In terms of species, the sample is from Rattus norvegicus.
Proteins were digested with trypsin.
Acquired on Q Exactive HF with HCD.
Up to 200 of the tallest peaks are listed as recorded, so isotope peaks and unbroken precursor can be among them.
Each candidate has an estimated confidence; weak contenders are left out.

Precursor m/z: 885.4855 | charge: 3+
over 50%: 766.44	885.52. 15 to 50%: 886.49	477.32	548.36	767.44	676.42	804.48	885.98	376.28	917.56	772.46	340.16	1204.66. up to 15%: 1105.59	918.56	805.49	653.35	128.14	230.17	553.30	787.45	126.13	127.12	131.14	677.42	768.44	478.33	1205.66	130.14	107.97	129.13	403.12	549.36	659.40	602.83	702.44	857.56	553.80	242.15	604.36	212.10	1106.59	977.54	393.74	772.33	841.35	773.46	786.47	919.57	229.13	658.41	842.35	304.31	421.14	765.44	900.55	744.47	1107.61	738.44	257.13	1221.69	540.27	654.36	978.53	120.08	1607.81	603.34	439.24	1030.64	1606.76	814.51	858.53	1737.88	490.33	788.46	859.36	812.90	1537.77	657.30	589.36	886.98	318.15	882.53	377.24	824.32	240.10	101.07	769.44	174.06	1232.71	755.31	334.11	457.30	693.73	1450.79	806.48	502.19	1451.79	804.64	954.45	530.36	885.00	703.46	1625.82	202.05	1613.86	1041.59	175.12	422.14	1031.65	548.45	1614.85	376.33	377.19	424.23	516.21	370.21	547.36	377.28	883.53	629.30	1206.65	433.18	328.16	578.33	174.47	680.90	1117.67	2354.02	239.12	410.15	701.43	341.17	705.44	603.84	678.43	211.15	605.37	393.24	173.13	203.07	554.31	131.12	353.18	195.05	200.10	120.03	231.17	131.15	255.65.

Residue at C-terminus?
Lysine, i.e. K.

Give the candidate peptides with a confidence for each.
(tmt)-YM(ox)LLPNQVW(diox)DSIIQQATK(tmt) (prob. 0.90)

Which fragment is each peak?
376.28 y1+ +K(tmt)
477.32 y2+ +T
548.36 y3+ +A
676.42 y4+ +Q
804.48 y5+ +Q
917.56 y6+ +I
1030.64 y7+ +I
1117.67 y8+ +S
1232.71 y9+ +D
1450.79 y10+ +W(diox)
393.24 b1+ +(tmt)-Y
540.27 b2+ +M(ox)
653.35 b3+ +L
766.44 b4+ +L
977.54 b6+ +PN
1105.59 b7+ +Q
1204.66 b8+ +V
1537.77 b10+ +W(diox)D
1737.88 b12+ +SI
530.36 y3-H2O+
658.41 y4-H2O+
659.40 y4-NH3+
786.47 y5-H2O+
787.45 y5-NH3+
393.74 y5-H2O++
900.55 y6-NH3+
589.36 b3-CH4SO+
702.44 b4-CH4SO+
1041.59 b7-CH4SO+
1606.76 b11-H2O+
200.10 int QA
203.07 int DS
211.15 int LP
212.10 int PN
229.13 int QQ-CO
242.15 int IQ
257.13 int QQ
318.15 int VW(diox)
328.16 int QQA
334.11 int W(diox)D
340.16 int PNQ
370.21 int IQQ
403.12 int W(diox)DS-H2O
421.14 int W(diox)DS
657.30 int PNQVW(diox)
772.33 int PNQVW(diox)D
101.07 imm(Q)
230.17 cleaved tag
126.13 tag reporter
127.12 tag reporter
128.14 tag reporter
129.13 tag reporter
130.14 tag reporter
131.14 tag reporter
131.15 tag reporter
231.17 cleaved tag isotope
341.17 int PNQ isotope
422.14 int W(diox)DS isotope
478.33 y2+ isotope
549.36 y3+ isotope
654.36 b3+ isotope
677.42 y4+ isotope
678.43 y4+ 2nd isotope
767.44 b4+ isotope
768.44 b4+ 2nd isotope
769.44 b4+ 3rd isotope
788.46 y5-NH3+ isotope
805.49 y5+ isotope
918.56 y6+ isotope
919.57 y6+ 2nd isotope
978.53 b6+ isotope
1106.59 b7+ isotope
1205.66 b8+ isotope
1451.79 y10+ isotope

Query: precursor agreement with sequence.
m/z calculated: 885.4803. Resulting error: +5.9 ppm.